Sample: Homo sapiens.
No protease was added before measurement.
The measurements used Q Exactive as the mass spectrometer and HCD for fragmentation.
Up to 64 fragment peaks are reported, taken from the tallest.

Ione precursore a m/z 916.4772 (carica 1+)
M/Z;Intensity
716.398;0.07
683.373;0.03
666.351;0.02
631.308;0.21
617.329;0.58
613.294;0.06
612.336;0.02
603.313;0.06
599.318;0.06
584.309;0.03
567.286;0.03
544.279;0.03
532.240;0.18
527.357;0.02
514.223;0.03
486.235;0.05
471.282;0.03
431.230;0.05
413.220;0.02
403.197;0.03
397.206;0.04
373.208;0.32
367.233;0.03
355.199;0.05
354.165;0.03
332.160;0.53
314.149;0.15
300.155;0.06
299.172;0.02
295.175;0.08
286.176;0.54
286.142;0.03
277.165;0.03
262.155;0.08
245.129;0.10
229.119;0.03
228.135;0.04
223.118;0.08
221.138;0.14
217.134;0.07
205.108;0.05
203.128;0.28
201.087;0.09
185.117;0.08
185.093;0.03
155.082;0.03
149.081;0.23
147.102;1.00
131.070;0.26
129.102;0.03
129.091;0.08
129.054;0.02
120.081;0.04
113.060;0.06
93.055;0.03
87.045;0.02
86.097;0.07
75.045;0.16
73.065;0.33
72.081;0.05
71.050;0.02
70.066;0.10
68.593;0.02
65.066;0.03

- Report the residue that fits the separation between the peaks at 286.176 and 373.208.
  The separation is 87.032, consistent with serine (S) at residue mass 87.032.

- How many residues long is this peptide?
  Residue count: 9.

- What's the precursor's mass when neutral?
  The m/z less the proton mass (1.00728), all multiplied by 1, is 915.470 Da.

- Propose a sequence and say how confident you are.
  1. AEVPFSPGL, 0.99

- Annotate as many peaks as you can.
  617.33 -> y_6, 286.18 -> y_3, 332.16 -> int. PFS, 373.21 -> y_4, 631.31 -> b_6, 314.15 -> int. PFS-H2O, 70.07 -> Imm-P, 201.09 -> b_2, 86.10 -> Imm-L/I, 716.40 -> y_7, 300.16 -> b_3, 599.32 -> y_6-H2O, 603.31 -> a_6, 613.29 -> b_6-H2O, 355.20 -> y_4-H2O, 72.08 -> Imm-V, 486.24 -> int. PFSPG, 431.23 -> int. VPFS, 120.08 -> Imm-F, 397.21 -> b_4, 544.28 -> b_5

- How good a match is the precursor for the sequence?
  Theory gives m/z 916.4775; the error is then -0.3 ppm.